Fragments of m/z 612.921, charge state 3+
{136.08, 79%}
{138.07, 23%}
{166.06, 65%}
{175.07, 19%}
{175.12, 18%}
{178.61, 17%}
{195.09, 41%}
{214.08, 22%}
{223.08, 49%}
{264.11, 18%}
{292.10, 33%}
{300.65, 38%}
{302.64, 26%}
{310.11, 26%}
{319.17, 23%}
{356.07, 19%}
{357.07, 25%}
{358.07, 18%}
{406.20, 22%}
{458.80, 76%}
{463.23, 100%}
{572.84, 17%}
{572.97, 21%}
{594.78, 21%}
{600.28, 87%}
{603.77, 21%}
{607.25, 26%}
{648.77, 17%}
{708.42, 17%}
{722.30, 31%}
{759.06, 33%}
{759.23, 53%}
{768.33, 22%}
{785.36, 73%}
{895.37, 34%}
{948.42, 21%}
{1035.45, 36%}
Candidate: (fo)-HGSSSGSSSSYGQHGSGSR, probability 70%; else HGS(fo)SSGSSSSYGQHGSGSR, probability 5%; else none of these, probability 25%
Precursor neutral mass: 1835.741 Da
Fragment ions (top candidate):
{136.08, 79%} Imm-Y
{138.07, 23%} a1
{166.06, 65%} b1
{175.07, 19%} SS internal
{175.12, 18%} y1
{178.61, 17%} ?
{195.09, 41%} a2
{214.08, 22%} ?
{223.08, 49%} b2
{264.11, 18%} ?
{292.10, 33%} b3-H2O
{300.65, 38%} y6++
{302.64, 26%} ?
{310.11, 26%} b3
{319.17, 23%} y3
{356.07, 19%} ?
{357.07, 25%} ?
{358.07, 18%} ?
{406.20, 22%} y4
{458.80, 76%} ?
{463.23, 100%} y5
{572.84, 17%} ?
{572.97, 21%} ?
{594.78, 21%} ?
{600.28, 87%} y6
{603.77, 21%} ?
{607.25, 26%} prec-NH3+++
{648.77, 17%} y13++
{708.42, 17%} ?
{722.30, 31%} ?
{759.06, 33%} ?
{759.23, 53%} ?
{768.33, 22%} y8-NH3
{785.36, 73%} y8
{895.37, 34%} ?
{948.42, 21%} y9
{1035.45, 36%} y10

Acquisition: Species of origin: Plasmodium falciparum 3D7. Recorded for this sample: treatment: Myc-Trap immunoprecipitation; extract: anti-Myc immunoprecipitate eluate. Cleavage enzyme: trypsin. Instrument: Q Exactive HF; fragmentation: HCD.